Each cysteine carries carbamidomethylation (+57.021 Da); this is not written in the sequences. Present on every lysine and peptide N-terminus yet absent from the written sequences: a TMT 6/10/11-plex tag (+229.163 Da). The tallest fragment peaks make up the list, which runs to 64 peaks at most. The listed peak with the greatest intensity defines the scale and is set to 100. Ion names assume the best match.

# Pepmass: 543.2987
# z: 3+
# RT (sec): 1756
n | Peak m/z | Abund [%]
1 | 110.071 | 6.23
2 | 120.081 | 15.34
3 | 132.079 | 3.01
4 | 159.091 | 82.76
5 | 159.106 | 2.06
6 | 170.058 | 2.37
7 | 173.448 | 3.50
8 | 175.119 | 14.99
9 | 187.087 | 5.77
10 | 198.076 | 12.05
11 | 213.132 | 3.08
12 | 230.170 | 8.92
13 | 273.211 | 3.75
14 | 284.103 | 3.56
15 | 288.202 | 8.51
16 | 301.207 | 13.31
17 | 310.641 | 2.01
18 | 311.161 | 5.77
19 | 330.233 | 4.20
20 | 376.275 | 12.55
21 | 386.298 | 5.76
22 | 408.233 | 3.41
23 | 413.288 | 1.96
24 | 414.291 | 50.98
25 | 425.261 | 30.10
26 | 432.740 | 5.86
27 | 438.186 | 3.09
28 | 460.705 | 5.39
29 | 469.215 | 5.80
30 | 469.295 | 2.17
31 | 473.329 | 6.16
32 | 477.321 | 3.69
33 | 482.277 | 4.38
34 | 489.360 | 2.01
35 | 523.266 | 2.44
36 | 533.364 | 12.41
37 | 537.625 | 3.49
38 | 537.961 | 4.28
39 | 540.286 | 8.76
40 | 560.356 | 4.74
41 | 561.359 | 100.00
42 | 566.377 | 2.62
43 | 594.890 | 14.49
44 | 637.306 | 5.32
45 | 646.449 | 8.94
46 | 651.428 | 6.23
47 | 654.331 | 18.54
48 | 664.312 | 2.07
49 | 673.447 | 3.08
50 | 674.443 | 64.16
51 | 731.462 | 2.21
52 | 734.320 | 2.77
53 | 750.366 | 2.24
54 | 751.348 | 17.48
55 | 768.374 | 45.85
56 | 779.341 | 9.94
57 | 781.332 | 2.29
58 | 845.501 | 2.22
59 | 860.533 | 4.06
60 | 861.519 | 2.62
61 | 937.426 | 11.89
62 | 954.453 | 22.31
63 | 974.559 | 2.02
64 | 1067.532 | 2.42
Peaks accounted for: y1 175.119, y2 288.202, y3 425.261, y3^2+ 213.132, y4 540.286, y5 654.331, y6 768.374, y7 954.453, y8 1067.532, b1 301.207, b2 414.291, b3 561.359, b4 674.443, b6 974.559, y3-NH3 408.233, y4-NH3 523.266, y5-NH3 637.306, y6-H2O 750.366, y6-NH3 751.348, y7-NH3 937.426, y7-NH3^2+ 469.215, a1 273.211, a2 386.298, a3 533.364, a4 646.449, parent-NH3^3+ 537.625, Imm-H 110.071, Imm-F 120.081, Imm-W 159.091, tag ion 230.170, parent-NH3^3+ 13C 537.961
Sequences that fit: {"ALFLWNNDHIR": "99%"}
Error: -5.6 ppm | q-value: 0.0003 | Order not fixed by the main ion series: none

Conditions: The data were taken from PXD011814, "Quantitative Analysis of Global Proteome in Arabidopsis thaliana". The origin of the sample is Arabidopsis thaliana. Peptides were produced with trypsin as the protease. MS2 spectra: HCD, acquired on Q Exactive.